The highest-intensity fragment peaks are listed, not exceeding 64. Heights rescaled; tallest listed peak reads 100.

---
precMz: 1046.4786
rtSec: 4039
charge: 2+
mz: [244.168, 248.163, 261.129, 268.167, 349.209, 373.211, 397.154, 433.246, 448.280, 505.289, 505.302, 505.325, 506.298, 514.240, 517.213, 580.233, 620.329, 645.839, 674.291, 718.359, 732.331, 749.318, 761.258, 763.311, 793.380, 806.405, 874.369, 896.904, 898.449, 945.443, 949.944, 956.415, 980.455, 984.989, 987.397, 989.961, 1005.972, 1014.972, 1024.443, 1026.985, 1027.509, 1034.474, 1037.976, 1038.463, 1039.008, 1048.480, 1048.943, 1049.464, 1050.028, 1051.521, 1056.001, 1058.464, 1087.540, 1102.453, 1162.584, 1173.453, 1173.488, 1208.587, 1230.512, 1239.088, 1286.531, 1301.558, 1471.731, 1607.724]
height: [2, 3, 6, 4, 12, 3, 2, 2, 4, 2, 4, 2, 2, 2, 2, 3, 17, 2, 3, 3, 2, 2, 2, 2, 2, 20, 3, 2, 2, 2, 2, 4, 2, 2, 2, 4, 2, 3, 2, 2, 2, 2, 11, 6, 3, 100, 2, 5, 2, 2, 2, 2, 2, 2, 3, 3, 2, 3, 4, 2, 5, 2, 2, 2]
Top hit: IADFGM[+15.9949]C[+47.9847]KENIWDGVTTK
Match confidence: 0.85
Competing matches: something else (confidence 0.15)
Elemental formula: C89H138N22O32S2
Calculated mass: 2090.9289 Da
Precursor error: +6.6 ppm
Protein match: Protein kinase C beta type (PRKCB, P05771)
Position in protein: 482-499
Taxon: Homo sapiens
Peaks accounted for:
806.405 y7
620.329 y6
349.209 y3
1037.976 parent-NH3²⁺
1286.531 b11
505.302 y5
448.280 y4
1173.453 b10
248.163 y2
1162.584 y10
896.904 y15²⁺
645.839 y11²⁺

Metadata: The analysed material came from Homo sapiens. Sample conditions: material: cerebral cortex; clinical group: chronic traumatic encephalopathy; extract: sarkosyl-insoluble fraction. The enzyme used for digestion was trypsin. Instrument = timsTOF Pro.